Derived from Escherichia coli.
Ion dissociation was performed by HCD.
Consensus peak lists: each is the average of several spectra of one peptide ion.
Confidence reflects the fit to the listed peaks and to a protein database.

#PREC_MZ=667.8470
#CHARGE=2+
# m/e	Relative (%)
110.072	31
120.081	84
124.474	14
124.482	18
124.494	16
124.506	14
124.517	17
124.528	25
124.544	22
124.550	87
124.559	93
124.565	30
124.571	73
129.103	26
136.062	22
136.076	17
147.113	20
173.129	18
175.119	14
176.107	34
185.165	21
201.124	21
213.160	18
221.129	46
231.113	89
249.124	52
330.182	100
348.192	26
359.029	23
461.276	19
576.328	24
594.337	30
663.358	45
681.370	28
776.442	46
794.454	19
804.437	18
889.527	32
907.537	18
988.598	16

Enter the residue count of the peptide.
11 residues.

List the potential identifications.
1) FTVLIS(ph)PHVNK, 99%

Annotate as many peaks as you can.
110.07: H immonium, 120.08: F immonium, 129.10: y1-H2O, 147.11: y1, 173.13: int(TV-CO), 185.17: int(VL-CO), 201.12: int(TV), 213.16: int(VL), 221.13: a2, 231.11: b2-H2O, 249.12: b2, 330.18: b3-H2O, 348.19: b3, 461.28: b4, 594.34: y5, 663.36: y6-H3PO4, 776.44: y7-H3PO4, 889.53: y8-H3PO4, 988.60: y9-H3PO4